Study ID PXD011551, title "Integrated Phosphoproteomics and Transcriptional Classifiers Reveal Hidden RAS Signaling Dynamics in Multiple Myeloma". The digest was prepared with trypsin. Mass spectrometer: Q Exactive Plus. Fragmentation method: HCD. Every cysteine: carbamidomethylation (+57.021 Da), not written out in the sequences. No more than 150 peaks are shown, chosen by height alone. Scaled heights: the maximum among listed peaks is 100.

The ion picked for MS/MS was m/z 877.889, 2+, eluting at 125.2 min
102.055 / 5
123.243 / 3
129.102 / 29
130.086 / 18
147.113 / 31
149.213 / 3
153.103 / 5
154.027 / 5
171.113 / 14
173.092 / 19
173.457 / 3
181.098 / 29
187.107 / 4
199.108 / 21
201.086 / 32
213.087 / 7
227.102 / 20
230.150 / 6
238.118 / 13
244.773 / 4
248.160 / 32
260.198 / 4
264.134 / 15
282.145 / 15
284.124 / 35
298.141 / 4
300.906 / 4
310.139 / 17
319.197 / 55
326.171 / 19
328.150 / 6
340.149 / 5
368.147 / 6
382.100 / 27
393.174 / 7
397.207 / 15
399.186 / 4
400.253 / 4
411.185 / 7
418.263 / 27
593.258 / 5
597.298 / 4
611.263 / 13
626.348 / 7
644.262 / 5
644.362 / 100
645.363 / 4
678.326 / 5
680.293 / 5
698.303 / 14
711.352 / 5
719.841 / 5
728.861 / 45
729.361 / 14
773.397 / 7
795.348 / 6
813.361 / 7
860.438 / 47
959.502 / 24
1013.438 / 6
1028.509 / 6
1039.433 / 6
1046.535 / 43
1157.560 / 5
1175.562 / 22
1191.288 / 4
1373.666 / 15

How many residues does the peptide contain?
The peptide is 16 residues long.

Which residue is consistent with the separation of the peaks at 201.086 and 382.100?
The two peaks differ by 181.014; this matches threonine (T) with phosphorylation, residue mass 181.014.

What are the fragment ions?
ion	m/z
imm(E)	102.055
y1-H2O	129.102
y1-NH3	130.086
y1	147.113
VA internal	171.113
a2	173.092
PT-H2O internal	181.098
SV internal	187.107
PT internal	199.108
b2	201.086
EP internal	227.102
y2-H2O	230.150
y2	248.160
b3-H3PO4	284.124
PTE-H2O internal	310.139
y3	319.197
PEV internal	326.171
PTE internal	328.150
b3	382.100
PEVA internal	397.207
y4-H2O	400.253
y4	418.263
b6-H3PO4	611.263
y6-H2O	626.348
y6	644.362
y6 isotope	645.363
b7-H3PO4	698.303
y14-H3PO4++	728.861
y14-H3PO4++ isotope	729.361
y7	773.397
y8	860.438
y9	959.502
b10-H3PO4	1013.438
y10	1046.535
y11-H2O	1157.560
y13	1373.666

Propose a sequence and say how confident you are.
AET(ph)PTESVSEPEVATK, 0.99

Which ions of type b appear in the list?
b2 and b3.

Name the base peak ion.
For m/z 644.362, the assignment is y6: the last 6 residues (PEVATK), charge 1+.

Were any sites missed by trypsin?
No missed sites.

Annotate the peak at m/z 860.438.
Ion y8 is the peak at m/z 860.438: the last 8 residues (SEPEVATK), charge 1+.